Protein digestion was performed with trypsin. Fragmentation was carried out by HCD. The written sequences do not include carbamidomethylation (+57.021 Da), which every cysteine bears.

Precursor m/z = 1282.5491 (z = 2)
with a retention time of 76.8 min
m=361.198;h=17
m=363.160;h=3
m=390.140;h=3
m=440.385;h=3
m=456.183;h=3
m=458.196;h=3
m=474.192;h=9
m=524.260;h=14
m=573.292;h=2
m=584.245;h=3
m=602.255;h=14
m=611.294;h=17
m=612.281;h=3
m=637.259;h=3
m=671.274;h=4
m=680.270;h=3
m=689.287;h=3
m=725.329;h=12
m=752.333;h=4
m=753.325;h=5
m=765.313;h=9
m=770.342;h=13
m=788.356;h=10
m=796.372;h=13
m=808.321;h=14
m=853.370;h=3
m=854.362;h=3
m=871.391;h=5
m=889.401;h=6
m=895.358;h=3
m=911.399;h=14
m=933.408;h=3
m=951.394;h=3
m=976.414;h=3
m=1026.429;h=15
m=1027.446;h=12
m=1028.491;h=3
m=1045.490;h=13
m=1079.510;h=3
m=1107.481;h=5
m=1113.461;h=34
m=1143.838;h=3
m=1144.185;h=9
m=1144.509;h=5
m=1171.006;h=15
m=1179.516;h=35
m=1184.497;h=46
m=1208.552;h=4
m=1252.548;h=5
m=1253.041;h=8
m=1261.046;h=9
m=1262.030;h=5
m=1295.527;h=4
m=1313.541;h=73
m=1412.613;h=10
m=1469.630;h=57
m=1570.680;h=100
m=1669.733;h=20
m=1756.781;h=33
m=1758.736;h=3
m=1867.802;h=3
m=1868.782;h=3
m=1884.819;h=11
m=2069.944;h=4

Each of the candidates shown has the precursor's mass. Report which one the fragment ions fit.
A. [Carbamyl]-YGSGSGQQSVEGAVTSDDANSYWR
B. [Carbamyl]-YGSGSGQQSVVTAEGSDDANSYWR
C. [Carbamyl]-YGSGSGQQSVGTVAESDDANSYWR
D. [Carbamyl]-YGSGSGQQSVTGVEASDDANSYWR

D = [Carbamyl]-YGSGSGQQSVTGVEASDDANSYWR.

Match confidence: secure, 99%
Labelled peaks: 361.198 y2, 390.140 b4-H2O, 524.260 y3, 611.294 y4, 680.270 b7, 725.329 y5, 796.372 y6, 808.321 b8, 895.358 b9, 911.399 y7, 976.414 b10-H2O, 1026.429 y8, 1107.481 y21++, 1113.461 y9, 1171.006 y23-NH3++, 1179.516 y23++, 1184.497 y10, 1295.527 y11-H2O, 1313.541 y11, 1412.613 y12, 1469.630 y13, 1570.680 y14, 1669.733 y15, 1756.781 y16, 1867.802 y17-NH3, 1884.819 y17, 2069.944 y19